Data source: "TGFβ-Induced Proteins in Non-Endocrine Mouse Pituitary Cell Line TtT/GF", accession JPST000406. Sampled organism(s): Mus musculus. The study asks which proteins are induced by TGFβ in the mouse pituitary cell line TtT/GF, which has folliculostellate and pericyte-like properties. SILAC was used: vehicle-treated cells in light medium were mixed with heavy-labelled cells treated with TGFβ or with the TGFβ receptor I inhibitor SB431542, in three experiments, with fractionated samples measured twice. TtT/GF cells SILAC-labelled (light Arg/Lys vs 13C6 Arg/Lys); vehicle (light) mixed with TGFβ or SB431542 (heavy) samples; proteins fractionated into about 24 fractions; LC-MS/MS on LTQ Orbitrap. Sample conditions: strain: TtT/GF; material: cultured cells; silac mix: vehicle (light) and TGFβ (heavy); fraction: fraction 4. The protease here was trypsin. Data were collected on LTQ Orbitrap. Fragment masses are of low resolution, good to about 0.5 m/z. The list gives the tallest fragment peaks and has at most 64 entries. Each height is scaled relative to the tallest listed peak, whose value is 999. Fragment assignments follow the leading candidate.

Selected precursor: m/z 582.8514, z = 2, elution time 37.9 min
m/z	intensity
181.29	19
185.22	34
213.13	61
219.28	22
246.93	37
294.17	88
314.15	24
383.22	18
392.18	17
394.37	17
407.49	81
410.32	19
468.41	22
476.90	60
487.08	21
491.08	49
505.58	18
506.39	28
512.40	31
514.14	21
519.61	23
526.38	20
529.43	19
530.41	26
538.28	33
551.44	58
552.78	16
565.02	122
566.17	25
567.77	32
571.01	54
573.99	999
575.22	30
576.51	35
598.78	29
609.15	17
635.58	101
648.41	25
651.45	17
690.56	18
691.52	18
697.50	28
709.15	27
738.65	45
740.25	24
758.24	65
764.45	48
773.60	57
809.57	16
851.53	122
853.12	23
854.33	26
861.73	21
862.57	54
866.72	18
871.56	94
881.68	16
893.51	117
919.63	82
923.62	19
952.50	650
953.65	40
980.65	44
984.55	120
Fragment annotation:
294.17,y2
407.49,y3
506.39,y4
635.58,y5
764.45,y6
851.53,y7
952.50,y8
476.90,y8 2+
526.38,y9 2+
213.13,b2
314.15,b3
530.41,b5
758.24,b7
871.56,b8
984.55,b9
185.22,a2
573.99,prec-H2O 2+
953.65,y8 13C
Match: IVTSEEVIIR(+6)
Estimated probability: 99%
Formula: C45[13C]6H91N13O17 | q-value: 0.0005 | Measured neutral mass: 1163.688 Da | Order taken from the database: none